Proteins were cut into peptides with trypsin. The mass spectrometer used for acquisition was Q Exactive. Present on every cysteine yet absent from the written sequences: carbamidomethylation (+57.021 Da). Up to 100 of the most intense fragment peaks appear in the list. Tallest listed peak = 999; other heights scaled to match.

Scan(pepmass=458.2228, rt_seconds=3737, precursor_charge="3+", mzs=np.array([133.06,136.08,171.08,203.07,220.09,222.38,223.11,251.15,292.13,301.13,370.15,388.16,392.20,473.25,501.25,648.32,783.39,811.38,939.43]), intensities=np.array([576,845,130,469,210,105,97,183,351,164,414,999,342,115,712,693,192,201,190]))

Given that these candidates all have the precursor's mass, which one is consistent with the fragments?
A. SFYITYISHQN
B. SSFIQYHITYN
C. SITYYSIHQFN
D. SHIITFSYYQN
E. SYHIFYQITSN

Option E: SYHIFYQITSN. In terms of matched b and y ions, the counts are 1 for A, 1 for B, 1 for C, 1 for D and 7 for E.

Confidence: near certain
What each peak is: 133.06 -> y1+, 136.08 -> imm Y, 203.07 -> y2-NH3+, 220.09 -> y2+, 223.11 -> a2+, 251.15 -> int. HI, 292.13 -> int. YQ, 301.13 -> int. YH, 370.15 -> b3-H2O+, 388.16 -> b3+, 473.25 -> a4+, 501.25 -> b4+, 648.32 -> b5+, 783.39 -> a6+, 811.38 -> b6+, 939.43 -> b7+